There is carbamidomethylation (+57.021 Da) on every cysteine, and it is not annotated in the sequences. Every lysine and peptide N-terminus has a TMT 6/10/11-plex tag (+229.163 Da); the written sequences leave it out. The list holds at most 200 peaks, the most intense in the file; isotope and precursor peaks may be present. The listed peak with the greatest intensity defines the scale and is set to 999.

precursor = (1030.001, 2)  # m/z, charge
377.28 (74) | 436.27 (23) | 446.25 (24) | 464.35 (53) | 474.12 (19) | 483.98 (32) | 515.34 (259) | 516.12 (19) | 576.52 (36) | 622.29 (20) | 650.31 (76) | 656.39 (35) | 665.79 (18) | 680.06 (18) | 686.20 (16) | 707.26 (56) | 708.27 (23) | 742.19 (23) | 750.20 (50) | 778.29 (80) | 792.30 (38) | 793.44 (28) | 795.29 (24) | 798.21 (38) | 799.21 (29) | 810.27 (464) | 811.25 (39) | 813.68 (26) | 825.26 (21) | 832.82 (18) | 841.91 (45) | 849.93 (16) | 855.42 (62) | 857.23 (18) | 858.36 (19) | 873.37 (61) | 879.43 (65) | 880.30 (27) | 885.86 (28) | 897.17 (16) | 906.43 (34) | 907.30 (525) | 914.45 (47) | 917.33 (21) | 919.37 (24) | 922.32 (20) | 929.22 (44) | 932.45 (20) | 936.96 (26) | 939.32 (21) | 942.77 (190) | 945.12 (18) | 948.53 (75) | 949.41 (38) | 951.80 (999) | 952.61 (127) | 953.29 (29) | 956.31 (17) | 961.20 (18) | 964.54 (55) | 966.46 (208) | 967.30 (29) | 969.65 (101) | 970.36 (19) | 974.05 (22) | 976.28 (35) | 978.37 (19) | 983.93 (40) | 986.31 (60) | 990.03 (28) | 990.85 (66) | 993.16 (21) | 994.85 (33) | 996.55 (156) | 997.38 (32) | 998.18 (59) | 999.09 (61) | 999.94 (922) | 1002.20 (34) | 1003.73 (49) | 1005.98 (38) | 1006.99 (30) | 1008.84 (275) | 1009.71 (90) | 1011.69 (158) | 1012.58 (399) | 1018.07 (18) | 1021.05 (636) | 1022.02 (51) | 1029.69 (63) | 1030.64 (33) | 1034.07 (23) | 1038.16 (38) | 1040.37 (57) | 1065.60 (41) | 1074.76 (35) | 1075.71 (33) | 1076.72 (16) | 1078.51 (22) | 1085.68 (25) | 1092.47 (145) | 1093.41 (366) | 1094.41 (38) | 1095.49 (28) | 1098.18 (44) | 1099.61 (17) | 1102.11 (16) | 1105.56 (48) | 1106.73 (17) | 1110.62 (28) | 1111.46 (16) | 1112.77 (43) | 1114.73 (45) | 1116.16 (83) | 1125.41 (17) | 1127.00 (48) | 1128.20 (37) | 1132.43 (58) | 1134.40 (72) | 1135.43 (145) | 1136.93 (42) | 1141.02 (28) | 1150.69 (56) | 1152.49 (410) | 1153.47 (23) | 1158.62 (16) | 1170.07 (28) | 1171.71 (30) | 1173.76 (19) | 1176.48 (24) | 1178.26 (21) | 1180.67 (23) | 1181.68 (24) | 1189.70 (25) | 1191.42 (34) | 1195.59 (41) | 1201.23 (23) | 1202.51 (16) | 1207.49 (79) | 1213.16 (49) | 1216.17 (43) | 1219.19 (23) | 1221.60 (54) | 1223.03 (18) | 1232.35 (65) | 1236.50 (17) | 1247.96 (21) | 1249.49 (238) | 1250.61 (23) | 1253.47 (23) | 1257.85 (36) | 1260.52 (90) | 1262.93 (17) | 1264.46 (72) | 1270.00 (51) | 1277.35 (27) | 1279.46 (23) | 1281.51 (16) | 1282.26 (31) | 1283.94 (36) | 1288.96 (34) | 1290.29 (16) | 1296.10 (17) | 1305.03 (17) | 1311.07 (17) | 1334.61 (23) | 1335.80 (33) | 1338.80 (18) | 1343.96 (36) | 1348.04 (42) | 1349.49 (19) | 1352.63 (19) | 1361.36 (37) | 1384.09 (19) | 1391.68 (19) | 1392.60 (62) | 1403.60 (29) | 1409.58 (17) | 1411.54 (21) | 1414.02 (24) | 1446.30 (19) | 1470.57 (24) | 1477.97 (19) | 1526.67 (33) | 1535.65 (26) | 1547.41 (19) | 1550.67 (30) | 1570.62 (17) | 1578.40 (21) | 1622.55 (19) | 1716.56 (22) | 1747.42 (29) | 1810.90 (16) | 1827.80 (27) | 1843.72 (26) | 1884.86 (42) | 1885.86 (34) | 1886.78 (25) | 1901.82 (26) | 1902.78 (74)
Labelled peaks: y8 (810.27), y9 (966.46), y11 (1152.49), b3 (650.31), b4 (707.26), b5 (778.29), b6 (907.30), b8 (1093.41), b9 (1249.49), b11 (1403.60), b12 (1550.67), b15 (1827.80), b16 (1884.86), b16 2+ (942.77), y11-NH3 (1135.43), y12-NH3 (1264.46), y13-H2O (1334.61), b2-H2O (446.25), a2 (436.27), a6 (879.43), precursor-H2O 2+ (1021.05), b4 isotope (708.27), y8 isotope (811.25), y9 isotope (967.30), b8 isotope (1094.41), y11 isotope (1153.47), b9 isotope (1250.61), b16 isotope (1885.86)
Leading candidate: FSWGAEGQ(+0.98)RPGFGYGGR
P(correct): 0.99
Also possible: -
Modified residues: deamidation on Q8
Chemical formula: C91[13C]4H132N25[15N]O26
Calculated mass: 2057.9911 Da
Intensity explained: 31%

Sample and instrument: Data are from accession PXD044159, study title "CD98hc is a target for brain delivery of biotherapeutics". The origin of the sample is Homo sapiens. Peptides were produced with trypsin as the protease. Run on Orbitrap Fusion, fragmented with CID. Fragment m/z values are accurate only to about 0.5.